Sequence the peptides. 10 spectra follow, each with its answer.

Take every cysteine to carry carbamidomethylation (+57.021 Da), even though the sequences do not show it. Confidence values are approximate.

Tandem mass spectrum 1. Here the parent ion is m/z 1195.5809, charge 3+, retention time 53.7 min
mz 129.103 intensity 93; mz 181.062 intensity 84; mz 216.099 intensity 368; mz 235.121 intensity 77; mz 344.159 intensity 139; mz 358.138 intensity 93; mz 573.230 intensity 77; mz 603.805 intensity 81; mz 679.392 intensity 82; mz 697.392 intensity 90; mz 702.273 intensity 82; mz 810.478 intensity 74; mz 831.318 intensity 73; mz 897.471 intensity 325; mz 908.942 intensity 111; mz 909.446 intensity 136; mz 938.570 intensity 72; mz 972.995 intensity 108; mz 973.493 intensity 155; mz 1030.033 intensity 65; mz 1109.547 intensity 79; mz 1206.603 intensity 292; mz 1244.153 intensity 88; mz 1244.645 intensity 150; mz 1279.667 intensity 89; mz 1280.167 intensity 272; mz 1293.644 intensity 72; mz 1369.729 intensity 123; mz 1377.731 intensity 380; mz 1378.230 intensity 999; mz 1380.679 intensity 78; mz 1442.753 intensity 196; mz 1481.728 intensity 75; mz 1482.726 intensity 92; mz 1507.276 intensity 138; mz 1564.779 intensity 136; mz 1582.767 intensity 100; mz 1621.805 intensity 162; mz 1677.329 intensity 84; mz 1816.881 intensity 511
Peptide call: SQQNDEEPVATSQLLKPHTTSSPPDMSPFFLR
Conf.: 99%
Alternatives: n/a
Assignments:
mz 129.103 intensity 93 n/a; mz 181.062 intensity 84 n/a; mz 216.099 intensity 368 b2; mz 235.121 intensity 77 int PH; mz 344.159 intensity 139 b3; mz 358.138 intensity 93 int QND; mz 573.230 intensity 77 b5; mz 603.805 intensity 81 y10 2+; mz 679.392 intensity 82 y5; mz 697.392 intensity 90 n/a; mz 702.273 intensity 82 b6; mz 810.478 intensity 74 n/a; mz 831.318 intensity 73 b7; mz 897.471 intensity 325 y7; mz 908.942 intensity 111 y16 2+; mz 909.446 intensity 136 y16 2+ isotope; mz 938.570 intensity 72 n/a; mz 972.995 intensity 108 y17 2+; mz 973.493 intensity 155 y17 2+ isotope; mz 1030.033 intensity 65 n/a; mz 1109.547 intensity 79 y9; mz 1206.603 intensity 292 y10; mz 1244.153 intensity 88 y22 2+; mz 1244.645 intensity 150 y22 2+ isotope; mz 1279.667 intensity 89 y23 2+; mz 1280.167 intensity 272 n/a; mz 1293.644 intensity 72 y11; mz 1369.729 intensity 123 n/a; mz 1377.731 intensity 380 y25 2+; mz 1378.230 intensity 999 y25 2+ isotope; mz 1380.679 intensity 78 y12; mz 1442.753 intensity 196 n/a; mz 1481.728 intensity 75 y13; mz 1482.726 intensity 92 y13 isotope; mz 1507.276 intensity 138 n/a; mz 1564.779 intensity 136 n/a; mz 1582.767 intensity 100 y14; mz 1621.805 intensity 162 n/a; mz 1677.329 intensity 84 n/a; mz 1816.881 intensity 511 y16

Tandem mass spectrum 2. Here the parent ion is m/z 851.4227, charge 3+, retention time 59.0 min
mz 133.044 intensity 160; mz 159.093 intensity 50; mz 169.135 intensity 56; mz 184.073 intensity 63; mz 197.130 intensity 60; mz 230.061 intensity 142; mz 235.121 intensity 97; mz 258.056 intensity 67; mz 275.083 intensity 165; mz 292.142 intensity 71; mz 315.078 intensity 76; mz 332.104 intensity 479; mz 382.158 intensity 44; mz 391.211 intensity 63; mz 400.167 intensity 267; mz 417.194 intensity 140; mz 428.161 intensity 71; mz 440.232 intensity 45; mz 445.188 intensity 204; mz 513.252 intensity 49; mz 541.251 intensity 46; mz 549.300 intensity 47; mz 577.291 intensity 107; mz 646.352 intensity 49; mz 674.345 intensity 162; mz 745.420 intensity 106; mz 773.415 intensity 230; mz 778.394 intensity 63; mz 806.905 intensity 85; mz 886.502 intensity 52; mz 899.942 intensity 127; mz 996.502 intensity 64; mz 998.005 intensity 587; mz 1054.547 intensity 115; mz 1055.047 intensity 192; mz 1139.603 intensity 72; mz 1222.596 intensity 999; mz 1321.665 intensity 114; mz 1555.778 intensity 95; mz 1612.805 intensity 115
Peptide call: CNGLLPVWGPHVPESAFATCLAR
Conf.: 90%
Alternatives: n/a
Assignments:
mz 133.044 intensity 160 a1; mz 159.093 intensity 50 imm. W; mz 169.135 intensity 56 int PV-CO; mz 184.073 intensity 63 n/a; mz 197.130 intensity 60 int PV; mz 230.061 intensity 142 n/a; mz 235.121 intensity 97 int PH; mz 258.056 intensity 67 b2-NH3; mz 275.083 intensity 165 b2; mz 292.142 intensity 71 int GPH; mz 315.078 intensity 76 b3-NH3; mz 332.104 intensity 479 b3; mz 382.158 intensity 44 n/a; mz 391.211 intensity 63 int GPHV; mz 400.167 intensity 267 n/a; mz 417.194 intensity 140 a4; mz 428.161 intensity 71 b4-NH3; mz 440.232 intensity 45 int PVWG; mz 445.188 intensity 204 b4; mz 513.252 intensity 49 n/a; mz 541.251 intensity 46 b5-NH3; mz 549.300 intensity 47 n/a; mz 577.291 intensity 107 n/a; mz 646.352 intensity 49 n/a; mz 674.345 intensity 162 int PVWGPH; mz 745.420 intensity 106 n/a; mz 773.415 intensity 230 n/a; mz 778.394 intensity 63 y14 2+; mz 806.905 intensity 85 y15 2+; mz 886.502 intensity 52 n/a; mz 899.942 intensity 127 y16 2+; mz 996.502 intensity 64 y9; mz 998.005 intensity 587 y18 2+; mz 1054.547 intensity 115 y19 2+; mz 1055.047 intensity 192 y19 2+ isotope; mz 1139.603 intensity 72 y21 2+; mz 1222.596 intensity 999 y11; mz 1321.665 intensity 114 y12; mz 1555.778 intensity 95 y14; mz 1612.805 intensity 115 y15

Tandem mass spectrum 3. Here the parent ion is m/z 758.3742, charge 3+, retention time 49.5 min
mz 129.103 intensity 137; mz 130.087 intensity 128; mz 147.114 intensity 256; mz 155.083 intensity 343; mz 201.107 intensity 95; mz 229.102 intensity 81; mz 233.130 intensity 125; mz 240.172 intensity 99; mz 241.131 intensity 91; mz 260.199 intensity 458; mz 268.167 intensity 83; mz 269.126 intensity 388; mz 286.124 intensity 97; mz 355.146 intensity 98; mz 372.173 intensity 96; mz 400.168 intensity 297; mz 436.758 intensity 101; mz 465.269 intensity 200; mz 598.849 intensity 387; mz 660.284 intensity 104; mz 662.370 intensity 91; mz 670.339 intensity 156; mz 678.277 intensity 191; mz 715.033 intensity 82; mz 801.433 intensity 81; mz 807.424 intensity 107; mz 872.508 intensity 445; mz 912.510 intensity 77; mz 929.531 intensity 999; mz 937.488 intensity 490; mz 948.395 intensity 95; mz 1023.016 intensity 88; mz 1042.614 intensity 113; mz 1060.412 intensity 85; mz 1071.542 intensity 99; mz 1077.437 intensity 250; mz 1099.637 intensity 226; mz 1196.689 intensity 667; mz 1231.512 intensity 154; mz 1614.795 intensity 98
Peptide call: MPGNPYSSNEPGIGPLMRDIK
Conf.: 99%
Alternatives: n/a
Assignments:
mz 129.103 intensity 137 y1-H2O; mz 130.087 intensity 128 y1-NH3; mz 147.114 intensity 256 y1; mz 155.083 intensity 343 int PG; mz 201.107 intensity 95 a2; mz 229.102 intensity 81 b2; mz 233.130 intensity 125 n/a; mz 240.172 intensity 99 n/a; mz 241.131 intensity 91 n/a; mz 260.199 intensity 458 y2; mz 268.167 intensity 83 int PGI; mz 269.126 intensity 388 int PGN; mz 286.124 intensity 97 b3; mz 355.146 intensity 98 n/a; mz 372.173 intensity 96 a4; mz 400.168 intensity 297 b4; mz 436.758 intensity 101 y7 2+; mz 465.269 intensity 200 y8 2+; mz 598.849 intensity 387 y11 2+; mz 660.284 intensity 104 b6; mz 662.370 intensity 91 y5; mz 670.339 intensity 156 n/a; mz 678.277 intensity 191 int PYSSNE; mz 715.033 intensity 82 n/a; mz 801.433 intensity 81 n/a; mz 807.424 intensity 107 y15 2+; mz 872.508 intensity 445 y7; mz 912.510 intensity 77 y8-NH3; mz 929.531 intensity 999 y8; mz 937.488 intensity 490 y17 2+; mz 948.395 intensity 95 b9; mz 1023.016 intensity 88 y19 2+; mz 1042.614 intensity 113 y9; mz 1060.412 intensity 85 b10-NH3; mz 1071.542 intensity 99 y20 2+; mz 1077.437 intensity 250 b10; mz 1099.637 intensity 226 y10; mz 1196.689 intensity 667 y11; mz 1231.512 intensity 154 b12; mz 1614.795 intensity 98 n/a

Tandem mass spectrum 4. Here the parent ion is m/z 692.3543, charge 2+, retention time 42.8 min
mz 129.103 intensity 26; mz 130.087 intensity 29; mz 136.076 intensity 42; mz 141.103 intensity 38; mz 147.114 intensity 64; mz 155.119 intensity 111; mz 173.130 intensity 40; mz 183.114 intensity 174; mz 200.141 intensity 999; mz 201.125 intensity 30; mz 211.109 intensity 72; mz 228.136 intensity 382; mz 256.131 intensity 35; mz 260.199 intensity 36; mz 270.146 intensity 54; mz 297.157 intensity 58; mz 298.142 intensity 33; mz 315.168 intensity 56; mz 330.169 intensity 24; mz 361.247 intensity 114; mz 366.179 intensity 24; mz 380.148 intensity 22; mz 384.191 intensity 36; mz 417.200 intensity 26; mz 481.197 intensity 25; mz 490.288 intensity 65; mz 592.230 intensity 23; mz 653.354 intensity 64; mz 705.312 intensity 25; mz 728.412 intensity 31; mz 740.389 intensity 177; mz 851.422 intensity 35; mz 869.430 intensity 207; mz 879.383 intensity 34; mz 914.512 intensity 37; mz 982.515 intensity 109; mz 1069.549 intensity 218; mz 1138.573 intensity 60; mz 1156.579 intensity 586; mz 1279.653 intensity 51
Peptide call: NLSSLESYETLK
Conf.: 99%
Alternatives: n/a
Assignments:
mz 129.103 intensity 26 y1-H2O; mz 130.087 intensity 29 y1-NH3; mz 136.076 intensity 42 imm. Y; mz 141.103 intensity 38 n/a; mz 147.114 intensity 64 y1; mz 155.119 intensity 111 n/a; mz 173.130 intensity 40 int LS-CO; mz 183.114 intensity 174 int LS-H2O; mz 200.141 intensity 999 a2; mz 201.125 intensity 30 int LS; mz 211.109 intensity 72 b2-NH3; mz 228.136 intensity 382 b2; mz 256.131 intensity 35 n/a; mz 260.199 intensity 36 y2; mz 270.146 intensity 54 n/a; mz 297.157 intensity 58 b3-H2O; mz 298.142 intensity 33 b3-NH3; mz 315.168 intensity 56 b3; mz 330.169 intensity 24 int SLE; mz 361.247 intensity 114 y3; mz 366.179 intensity 24 n/a; mz 380.148 intensity 22 int ESY; mz 384.191 intensity 36 b4-H2O; mz 417.200 intensity 26 int SSLE; mz 481.197 intensity 25 int SYET; mz 490.288 intensity 65 y4; mz 592.230 intensity 23 n/a; mz 653.354 intensity 64 y5; mz 705.312 intensity 25 n/a; mz 728.412 intensity 31 n/a; mz 740.389 intensity 177 y6; mz 851.422 intensity 35 y7-H2O; mz 869.430 intensity 207 y7; mz 879.383 intensity 34 n/a; mz 914.512 intensity 37 n/a; mz 982.515 intensity 109 y8; mz 1069.549 intensity 218 y9; mz 1138.573 intensity 60 y10-H2O; mz 1156.579 intensity 586 y10; mz 1279.653 intensity 51 n/a

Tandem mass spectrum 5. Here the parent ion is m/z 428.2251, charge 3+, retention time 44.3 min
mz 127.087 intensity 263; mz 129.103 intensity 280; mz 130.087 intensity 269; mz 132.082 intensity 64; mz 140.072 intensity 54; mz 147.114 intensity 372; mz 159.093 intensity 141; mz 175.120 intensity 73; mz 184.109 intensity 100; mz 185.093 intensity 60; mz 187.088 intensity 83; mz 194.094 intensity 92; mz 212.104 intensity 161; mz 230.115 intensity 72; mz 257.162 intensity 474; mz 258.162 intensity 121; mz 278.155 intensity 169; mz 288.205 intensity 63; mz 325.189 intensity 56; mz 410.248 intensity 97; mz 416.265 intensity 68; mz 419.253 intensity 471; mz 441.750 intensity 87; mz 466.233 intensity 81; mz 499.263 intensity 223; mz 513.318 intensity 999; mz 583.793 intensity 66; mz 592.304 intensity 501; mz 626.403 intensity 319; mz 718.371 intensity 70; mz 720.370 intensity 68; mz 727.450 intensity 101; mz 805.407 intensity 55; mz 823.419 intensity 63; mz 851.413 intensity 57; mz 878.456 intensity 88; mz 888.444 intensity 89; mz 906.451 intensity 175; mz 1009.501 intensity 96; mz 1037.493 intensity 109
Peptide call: VWDRFLSTMK
Conf.: 99%
Alternatives: n/a
Assignments:
mz 127.087 intensity 263 n/a; mz 129.103 intensity 280 y1-H2O; mz 130.087 intensity 269 y1-NH3; mz 132.082 intensity 64 n/a; mz 140.072 intensity 54 n/a; mz 147.114 intensity 372 y1; mz 159.093 intensity 141 imm. W; mz 175.120 intensity 73 n/a; mz 184.109 intensity 100 n/a; mz 185.093 intensity 60 n/a; mz 187.088 intensity 83 n/a; mz 194.094 intensity 92 n/a; mz 212.104 intensity 161 n/a; mz 230.115 intensity 72 n/a; mz 257.162 intensity 474 n/a; mz 258.162 intensity 121 a2; mz 278.155 intensity 169 y2; mz 288.205 intensity 63 n/a; mz 325.189 intensity 56 n/a; mz 410.248 intensity 97 n/a; mz 416.265 intensity 68 n/a; mz 419.253 intensity 471 n/a; mz 441.750 intensity 87 y7 2+; mz 466.233 intensity 81 y4; mz 499.263 intensity 223 y8 2+; mz 513.318 intensity 999 n/a; mz 583.793 intensity 66 y9-NH3 2+; mz 592.304 intensity 501 y9 2+; mz 626.403 intensity 319 n/a; mz 718.371 intensity 70 n/a; mz 720.370 intensity 68 n/a; mz 727.450 intensity 101 n/a; mz 805.407 intensity 55 n/a; mz 823.419 intensity 63 n/a; mz 851.413 intensity 57 n/a; mz 878.456 intensity 88 n/a; mz 888.444 intensity 89 n/a; mz 906.451 intensity 175 n/a; mz 1009.501 intensity 96 n/a; mz 1037.493 intensity 109 n/a

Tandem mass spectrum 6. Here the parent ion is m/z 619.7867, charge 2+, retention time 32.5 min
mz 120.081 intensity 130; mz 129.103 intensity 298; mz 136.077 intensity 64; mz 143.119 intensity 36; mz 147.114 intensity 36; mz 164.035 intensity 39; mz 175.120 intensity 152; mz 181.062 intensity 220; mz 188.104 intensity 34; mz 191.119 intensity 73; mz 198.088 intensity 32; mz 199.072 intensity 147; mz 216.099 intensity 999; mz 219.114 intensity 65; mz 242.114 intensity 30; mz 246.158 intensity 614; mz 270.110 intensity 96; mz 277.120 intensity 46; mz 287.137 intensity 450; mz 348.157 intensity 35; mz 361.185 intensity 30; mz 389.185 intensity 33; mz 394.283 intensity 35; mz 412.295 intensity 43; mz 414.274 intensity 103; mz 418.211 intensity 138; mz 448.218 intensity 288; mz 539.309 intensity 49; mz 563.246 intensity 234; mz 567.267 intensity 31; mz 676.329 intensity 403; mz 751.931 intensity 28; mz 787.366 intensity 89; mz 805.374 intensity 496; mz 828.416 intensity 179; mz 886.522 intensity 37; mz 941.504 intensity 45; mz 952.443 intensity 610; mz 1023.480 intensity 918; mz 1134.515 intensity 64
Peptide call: SQAFELDSDAR
Conf.: 99%
Alternatives: n/a
Assignments:
mz 120.081 intensity 130 imm. F; mz 129.103 intensity 298 n/a; mz 136.077 intensity 64 n/a; mz 143.119 intensity 36 n/a; mz 147.114 intensity 36 n/a; mz 164.035 intensity 39 n/a; mz 175.120 intensity 152 y1; mz 181.062 intensity 220 n/a; mz 188.104 intensity 34 a2; mz 191.119 intensity 73 int AF-CO; mz 198.088 intensity 32 b2-H2O; mz 199.072 intensity 147 b2-NH3; mz 216.099 intensity 999 b2; mz 219.114 intensity 65 int AF; mz 242.114 intensity 30 n/a; mz 246.158 intensity 614 y2; mz 270.110 intensity 96 b3-NH3; mz 277.120 intensity 46 int FE; mz 287.137 intensity 450 b3; mz 348.157 intensity 35 int AFE; mz 361.185 intensity 30 y3; mz 389.185 intensity 33 n/a; mz 394.283 intensity 35 n/a; mz 412.295 intensity 43 n/a; mz 414.274 intensity 103 n/a; mz 418.211 intensity 138 n/a; mz 448.218 intensity 288 y4; mz 539.309 intensity 49 n/a; mz 563.246 intensity 234 b5; mz 567.267 intensity 31 y10-H2O 2+; mz 676.329 intensity 403 b6; mz 751.931 intensity 28 n/a; mz 787.366 intensity 89 y7-H2O; mz 805.374 intensity 496 y7; mz 828.416 intensity 179 n/a; mz 886.522 intensity 37 n/a; mz 941.504 intensity 45 n/a; mz 952.443 intensity 610 y8; mz 1023.480 intensity 918 y9; mz 1134.515 intensity 64 y10-NH3

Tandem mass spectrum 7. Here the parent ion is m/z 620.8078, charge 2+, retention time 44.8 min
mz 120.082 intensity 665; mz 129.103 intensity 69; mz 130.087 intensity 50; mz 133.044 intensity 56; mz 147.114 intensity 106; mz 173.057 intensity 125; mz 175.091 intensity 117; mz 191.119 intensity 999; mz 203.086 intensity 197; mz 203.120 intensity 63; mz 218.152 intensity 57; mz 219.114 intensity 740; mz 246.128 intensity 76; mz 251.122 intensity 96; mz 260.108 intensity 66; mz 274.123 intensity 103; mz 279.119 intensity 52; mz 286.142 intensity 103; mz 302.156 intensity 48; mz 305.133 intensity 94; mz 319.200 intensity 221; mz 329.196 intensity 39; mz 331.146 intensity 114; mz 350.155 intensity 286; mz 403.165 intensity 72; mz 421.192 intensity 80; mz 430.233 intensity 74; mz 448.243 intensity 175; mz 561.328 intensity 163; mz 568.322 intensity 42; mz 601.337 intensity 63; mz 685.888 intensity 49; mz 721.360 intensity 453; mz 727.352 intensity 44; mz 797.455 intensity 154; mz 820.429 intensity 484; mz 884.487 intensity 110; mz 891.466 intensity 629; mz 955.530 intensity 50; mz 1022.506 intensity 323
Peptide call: AFMAVCIETAK
Conf.: 99%
Alternatives: n/a
Assignments:
mz 120.082 intensity 665 imm. F; mz 129.103 intensity 69 y1-H2O; mz 130.087 intensity 50 y1-NH3; mz 133.044 intensity 56 imm. C(cam); mz 147.114 intensity 106 y1; mz 173.057 intensity 125 n/a; mz 175.091 intensity 117 int MA-CO; mz 191.119 intensity 999 a2; mz 203.086 intensity 197 int MA; mz 203.120 intensity 63 n/a; mz 218.152 intensity 57 y2; mz 219.114 intensity 740 b2; mz 246.128 intensity 76 int CI-CO; mz 251.122 intensity 96 int FM-CO; mz 260.108 intensity 66 int VC; mz 274.123 intensity 103 int CI; mz 279.119 intensity 52 int FM; mz 286.142 intensity 103 n/a; mz 302.156 intensity 48 int MAV; mz 305.133 intensity 94 n/a; mz 319.200 intensity 221 y3; mz 329.196 intensity 39 n/a; mz 331.146 intensity 114 int AVC; mz 350.155 intensity 286 b3; mz 403.165 intensity 72 int CIE; mz 421.192 intensity 80 b4; mz 430.233 intensity 74 y4-H2O; mz 448.243 intensity 175 y4; mz 561.328 intensity 163 y5; mz 568.322 intensity 42 n/a; mz 601.337 intensity 63 n/a; mz 685.888 intensity 49 n/a; mz 721.360 intensity 453 y6; mz 727.352 intensity 44 n/a; mz 797.455 intensity 154 n/a; mz 820.429 intensity 484 y7; mz 884.487 intensity 110 n/a; mz 891.466 intensity 629 y8; mz 955.530 intensity 50 n/a; mz 1022.506 intensity 323 y9

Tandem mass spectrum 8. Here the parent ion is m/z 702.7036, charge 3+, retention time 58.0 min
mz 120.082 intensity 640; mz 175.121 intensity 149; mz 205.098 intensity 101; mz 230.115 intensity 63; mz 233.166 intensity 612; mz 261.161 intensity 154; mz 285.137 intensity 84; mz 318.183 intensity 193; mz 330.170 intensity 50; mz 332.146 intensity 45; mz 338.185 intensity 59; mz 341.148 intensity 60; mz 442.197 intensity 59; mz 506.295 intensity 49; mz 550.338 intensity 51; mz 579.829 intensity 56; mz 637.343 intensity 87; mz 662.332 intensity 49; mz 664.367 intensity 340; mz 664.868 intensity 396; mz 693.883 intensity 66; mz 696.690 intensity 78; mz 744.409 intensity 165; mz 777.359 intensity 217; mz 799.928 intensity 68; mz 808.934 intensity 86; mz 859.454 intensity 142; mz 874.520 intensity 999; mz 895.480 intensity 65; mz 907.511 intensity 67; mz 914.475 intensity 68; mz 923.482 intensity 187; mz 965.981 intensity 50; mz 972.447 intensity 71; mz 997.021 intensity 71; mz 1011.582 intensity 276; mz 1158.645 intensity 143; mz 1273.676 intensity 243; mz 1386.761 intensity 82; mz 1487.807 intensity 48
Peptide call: LFGATETIDFHPNLLVYR
Conf.: 99%
Alternatives: n/a
Assignments:
mz 120.082 intensity 640 imm. F; mz 175.121 intensity 149 y1; mz 205.098 intensity 101 int FG; mz 230.115 intensity 63 int GAT; mz 233.166 intensity 612 a2; mz 261.161 intensity 154 b2; mz 285.137 intensity 84 int FH; mz 318.183 intensity 193 b3; mz 330.170 intensity 50 int TID; mz 332.146 intensity 45 int TET; mz 338.185 intensity 59 y2; mz 341.148 intensity 60 n/a; mz 442.197 intensity 59 n/a; mz 506.295 intensity 49 y8 2+; mz 550.338 intensity 51 y4; mz 579.829 intensity 56 y9 2+; mz 637.343 intensity 87 y10 2+; mz 662.332 intensity 49 n/a; mz 664.367 intensity 340 n/a; mz 664.868 intensity 396 n/a; mz 693.883 intensity 66 y11 2+; mz 696.690 intensity 78 n/a; mz 744.409 intensity 165 y12 2+; mz 777.359 intensity 217 n/a; mz 799.928 intensity 68 y13-H2O 2+; mz 808.934 intensity 86 y13 2+; mz 859.454 intensity 142 y14 2+; mz 874.520 intensity 999 y7; mz 895.480 intensity 65 n/a; mz 907.511 intensity 67 n/a; mz 914.475 intensity 68 y16-H2O 2+; mz 923.482 intensity 187 y16 2+; mz 965.981 intensity 50 n/a; mz 972.447 intensity 71 n/a; mz 997.021 intensity 71 y17 2+; mz 1011.582 intensity 276 y8; mz 1158.645 intensity 143 y9; mz 1273.676 intensity 243 y10; mz 1386.761 intensity 82 y11; mz 1487.807 intensity 48 y12

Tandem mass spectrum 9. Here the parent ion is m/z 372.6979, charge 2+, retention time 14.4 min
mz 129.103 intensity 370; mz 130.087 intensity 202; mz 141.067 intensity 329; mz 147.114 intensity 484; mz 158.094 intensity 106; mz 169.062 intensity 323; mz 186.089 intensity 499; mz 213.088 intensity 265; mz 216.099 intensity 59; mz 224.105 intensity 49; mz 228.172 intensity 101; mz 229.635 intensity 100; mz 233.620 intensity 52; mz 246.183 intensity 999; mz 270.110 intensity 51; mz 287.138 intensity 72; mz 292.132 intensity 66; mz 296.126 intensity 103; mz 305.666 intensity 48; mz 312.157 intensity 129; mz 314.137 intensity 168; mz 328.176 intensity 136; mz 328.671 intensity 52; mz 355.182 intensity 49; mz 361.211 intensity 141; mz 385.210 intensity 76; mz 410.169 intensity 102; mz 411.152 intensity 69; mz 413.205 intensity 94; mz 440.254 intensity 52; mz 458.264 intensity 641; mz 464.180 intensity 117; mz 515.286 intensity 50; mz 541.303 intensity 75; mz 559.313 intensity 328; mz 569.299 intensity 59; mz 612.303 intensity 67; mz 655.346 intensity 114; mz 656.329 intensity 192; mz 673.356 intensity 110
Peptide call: ANTPDVK
Conf.: 99%
Alternatives: n/a
Assignments:
mz 129.103 intensity 370 y1-H2O; mz 130.087 intensity 202 y1-NH3; mz 141.067 intensity 329 n/a; mz 147.114 intensity 484 y1; mz 158.094 intensity 106 a2; mz 169.062 intensity 323 b2-NH3; mz 186.089 intensity 499 b2; mz 213.088 intensity 265 int PD; mz 216.099 intensity 59 int NT; mz 224.105 intensity 49 n/a; mz 228.172 intensity 101 y2-H2O; mz 229.635 intensity 100 y4 2+; mz 233.620 intensity 52 n/a; mz 246.183 intensity 999 y2; mz 270.110 intensity 51 b3-NH3; mz 287.138 intensity 72 b3; mz 292.132 intensity 66 n/a; mz 296.126 intensity 103 int TPD-H2O; mz 305.666 intensity 48 n/a; mz 312.157 intensity 129 int PDV; mz 314.137 intensity 168 int TPD; mz 328.176 intensity 136 y6-H2O 2+; mz 328.671 intensity 52 y6-NH3 2+; mz 355.182 intensity 49 n/a; mz 361.211 intensity 141 y3; mz 385.210 intensity 76 n/a; mz 410.169 intensity 102 n/a; mz 411.152 intensity 69 n/a; mz 413.205 intensity 94 int TPDV; mz 440.254 intensity 52 y4-H2O; mz 458.264 intensity 641 y4; mz 464.180 intensity 117 n/a; mz 515.286 intensity 50 n/a; mz 541.303 intensity 75 y5-H2O; mz 559.313 intensity 328 y5; mz 569.299 intensity 59 n/a; mz 612.303 intensity 67 n/a; mz 655.346 intensity 114 y6-H2O; mz 656.329 intensity 192 y6-NH3; mz 673.356 intensity 110 y6

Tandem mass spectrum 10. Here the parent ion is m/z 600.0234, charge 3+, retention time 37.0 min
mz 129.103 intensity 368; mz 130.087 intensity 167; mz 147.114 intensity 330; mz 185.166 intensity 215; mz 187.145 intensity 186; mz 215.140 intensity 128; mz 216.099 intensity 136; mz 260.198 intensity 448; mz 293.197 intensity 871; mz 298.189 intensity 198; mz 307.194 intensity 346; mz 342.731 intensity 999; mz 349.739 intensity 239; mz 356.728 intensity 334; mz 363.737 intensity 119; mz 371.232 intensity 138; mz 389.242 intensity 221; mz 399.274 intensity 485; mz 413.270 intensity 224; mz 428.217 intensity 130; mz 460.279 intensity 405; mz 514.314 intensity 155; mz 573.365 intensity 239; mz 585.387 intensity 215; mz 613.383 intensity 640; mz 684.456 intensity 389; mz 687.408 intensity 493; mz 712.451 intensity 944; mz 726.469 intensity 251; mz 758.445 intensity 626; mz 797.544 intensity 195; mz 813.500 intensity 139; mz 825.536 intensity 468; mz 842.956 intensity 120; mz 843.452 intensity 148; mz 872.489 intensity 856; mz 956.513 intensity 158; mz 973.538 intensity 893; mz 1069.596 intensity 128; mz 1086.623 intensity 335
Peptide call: KRQTVVLTNANLAELK
Conf.: 99%
Alternatives: n/a
Assignments:
mz 129.103 intensity 368 y1-H2O; mz 130.087 intensity 167 y1-NH3; mz 147.114 intensity 330 y1; mz 185.166 intensity 215 n/a; mz 187.145 intensity 186 int LT-CO; mz 215.140 intensity 128 int LT; mz 216.099 intensity 136 int TN; mz 260.198 intensity 448 y2; mz 293.197 intensity 871 n/a; mz 298.189 intensity 198 b5-H2O 2+; mz 307.194 intensity 346 b5 2+; mz 342.731 intensity 999 n/a; mz 349.739 intensity 239 n/a; mz 356.728 intensity 334 b6 2+; mz 363.737 intensity 119 n/a; mz 371.232 intensity 138 y3-H2O; mz 389.242 intensity 221 y3; mz 399.274 intensity 485 n/a; mz 413.270 intensity 224 n/a; mz 428.217 intensity 130 int NLAE; mz 460.279 intensity 405 y4; mz 514.314 intensity 155 b4; mz 573.365 intensity 239 y5; mz 585.387 intensity 215 a5; mz 613.383 intensity 640 b5; mz 684.456 intensity 389 a6; mz 687.408 intensity 493 y6; mz 712.451 intensity 944 b6; mz 726.469 intensity 251 n/a; mz 758.445 intensity 626 y7; mz 797.544 intensity 195 a7; mz 813.500 intensity 139 n/a; mz 825.536 intensity 468 b7; mz 842.956 intensity 120 n/a; mz 843.452 intensity 148 n/a; mz 872.489 intensity 856 y8; mz 956.513 intensity 158 y9-NH3; mz 973.538 intensity 893 y9; mz 1069.596 intensity 128 y10-NH3; mz 1086.623 intensity 335 y10

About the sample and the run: Protease for the digest: trypsin. Peptides were fragmented with HCD and the spectra were recorded on Orbitrap Exploris 480.